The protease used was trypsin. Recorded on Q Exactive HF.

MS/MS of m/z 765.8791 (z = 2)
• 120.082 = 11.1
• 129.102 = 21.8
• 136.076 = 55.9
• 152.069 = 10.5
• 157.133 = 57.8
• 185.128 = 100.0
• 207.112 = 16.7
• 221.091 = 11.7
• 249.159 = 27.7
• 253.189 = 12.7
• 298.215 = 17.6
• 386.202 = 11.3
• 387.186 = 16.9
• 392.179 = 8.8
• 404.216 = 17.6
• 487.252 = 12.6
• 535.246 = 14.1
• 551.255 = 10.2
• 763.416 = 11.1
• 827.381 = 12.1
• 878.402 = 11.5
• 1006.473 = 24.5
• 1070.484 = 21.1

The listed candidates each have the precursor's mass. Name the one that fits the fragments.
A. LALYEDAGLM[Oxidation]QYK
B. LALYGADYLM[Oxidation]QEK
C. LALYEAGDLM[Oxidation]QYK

Option B. Matching the b and y ions to the spectrum gives 3 for A, 6 for B and 3 for C.

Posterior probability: 99%
Ions assigned:
y3+ 404.22
y4+ 551.26
y6+ 827.38
y9+ 1070.48
b2+ 185.13
b3+ 298.22
y1-H2O+ 129.10
y3-H2O+ 386.20
y3-NH3+ 387.19
y4-CH4SO+ 487.25
a2+ 157.13
internal YG 221.09
Imm-Y 136.08